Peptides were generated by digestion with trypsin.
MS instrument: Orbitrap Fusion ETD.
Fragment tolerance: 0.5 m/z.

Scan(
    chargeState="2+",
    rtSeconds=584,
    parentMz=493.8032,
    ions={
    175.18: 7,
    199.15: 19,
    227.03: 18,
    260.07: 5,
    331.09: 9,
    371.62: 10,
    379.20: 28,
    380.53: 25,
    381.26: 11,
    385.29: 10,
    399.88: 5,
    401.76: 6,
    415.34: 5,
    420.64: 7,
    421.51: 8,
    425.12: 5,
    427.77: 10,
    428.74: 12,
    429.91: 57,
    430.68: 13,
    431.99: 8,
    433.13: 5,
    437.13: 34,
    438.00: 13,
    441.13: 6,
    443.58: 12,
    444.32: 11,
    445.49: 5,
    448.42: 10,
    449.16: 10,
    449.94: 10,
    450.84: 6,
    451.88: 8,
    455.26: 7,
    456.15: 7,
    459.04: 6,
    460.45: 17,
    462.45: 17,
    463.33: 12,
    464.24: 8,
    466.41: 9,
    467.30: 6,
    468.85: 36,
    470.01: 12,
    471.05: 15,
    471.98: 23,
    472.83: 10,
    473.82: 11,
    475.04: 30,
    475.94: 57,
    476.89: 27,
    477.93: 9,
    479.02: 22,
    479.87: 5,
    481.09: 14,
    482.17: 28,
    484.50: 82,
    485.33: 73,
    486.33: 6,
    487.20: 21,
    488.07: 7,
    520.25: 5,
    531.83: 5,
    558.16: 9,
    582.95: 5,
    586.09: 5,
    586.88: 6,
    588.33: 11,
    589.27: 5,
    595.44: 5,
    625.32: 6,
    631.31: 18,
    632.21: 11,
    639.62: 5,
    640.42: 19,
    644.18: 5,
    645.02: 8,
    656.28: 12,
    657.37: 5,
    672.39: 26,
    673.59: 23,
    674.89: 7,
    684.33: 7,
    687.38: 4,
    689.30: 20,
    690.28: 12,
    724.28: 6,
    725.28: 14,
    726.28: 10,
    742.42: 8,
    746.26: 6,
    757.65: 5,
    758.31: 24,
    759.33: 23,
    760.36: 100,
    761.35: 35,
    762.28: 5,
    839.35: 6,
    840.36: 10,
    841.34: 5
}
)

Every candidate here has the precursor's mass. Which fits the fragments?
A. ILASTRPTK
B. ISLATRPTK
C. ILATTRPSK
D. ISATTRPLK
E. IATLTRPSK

C: ILATTRPSK. The counts of b and y ions that match are 9 for A, 6 for B, 11 for C, 5 for D and 8 for E.

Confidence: 99%
Assignments: 760.36 y7; 484.50 prec-18^2; 761.35 y7 M+1; 437.13 y8^2; 482.17 b5-18; 487.20 y4; 689.30 y6; 199.15 a2; 227.03 b2; 690.28 y6 M+1; 656.28 b6; 588.33 y5; 840.36 b8; 331.09 y3; 488.07 y4 M+1; 841.34 b8 M+1; 589.27 y5 M+1; 657.37 b6 M+1